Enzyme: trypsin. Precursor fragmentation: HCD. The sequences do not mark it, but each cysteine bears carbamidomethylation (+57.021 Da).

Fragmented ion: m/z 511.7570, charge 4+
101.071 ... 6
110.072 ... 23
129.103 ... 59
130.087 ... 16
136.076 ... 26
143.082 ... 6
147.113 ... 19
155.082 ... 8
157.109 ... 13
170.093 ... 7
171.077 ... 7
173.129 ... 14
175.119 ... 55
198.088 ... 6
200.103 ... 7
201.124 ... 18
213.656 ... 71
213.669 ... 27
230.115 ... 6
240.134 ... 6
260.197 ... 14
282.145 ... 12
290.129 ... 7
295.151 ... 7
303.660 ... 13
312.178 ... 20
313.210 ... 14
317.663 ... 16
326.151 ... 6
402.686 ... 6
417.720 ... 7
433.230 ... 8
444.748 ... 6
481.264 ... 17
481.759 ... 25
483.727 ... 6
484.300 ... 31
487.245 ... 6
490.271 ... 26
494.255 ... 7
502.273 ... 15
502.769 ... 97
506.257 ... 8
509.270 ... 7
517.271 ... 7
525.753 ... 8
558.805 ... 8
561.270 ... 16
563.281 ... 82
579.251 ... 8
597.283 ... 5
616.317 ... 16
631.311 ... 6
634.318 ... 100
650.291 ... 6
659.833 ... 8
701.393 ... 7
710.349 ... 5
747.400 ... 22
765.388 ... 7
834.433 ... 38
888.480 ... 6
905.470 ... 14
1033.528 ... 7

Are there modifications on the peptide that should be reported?
No modifications to list.

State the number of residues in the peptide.
A total of 21 residues.

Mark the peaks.
y1+ +R (175.12), y2+ +H (312.18), y4+ +GH (506.26), y5+ +G (563.28), y5++ (282.15), y6+ +A (634.32), y6++ (317.66), y7+ +L (747.40), y8+ +S (834.43), y8++ (417.72), y9+ +A (905.47), y11+ +GA (1033.53), y11++ (517.27), b4++ (230.12), y1-H2O+ (157.11), y2-NH3+ (295.15), b2-H2O+ (198.09), b5-NH3+ (579.25), b5-NH3++ (290.13), b6-NH3+ (650.29), b11-H2O++ (525.75), b12-H2O++ (561.27), b13-NH3++ (597.28), a1+ (101.07), AA internal (143.08), SL-CO internal (173.13), AGA internal (200.10), SL internal (201.12), Imm-H (110.07)

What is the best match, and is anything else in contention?
QSKDHAATTAGAASLAGGHHR (prob. 99%)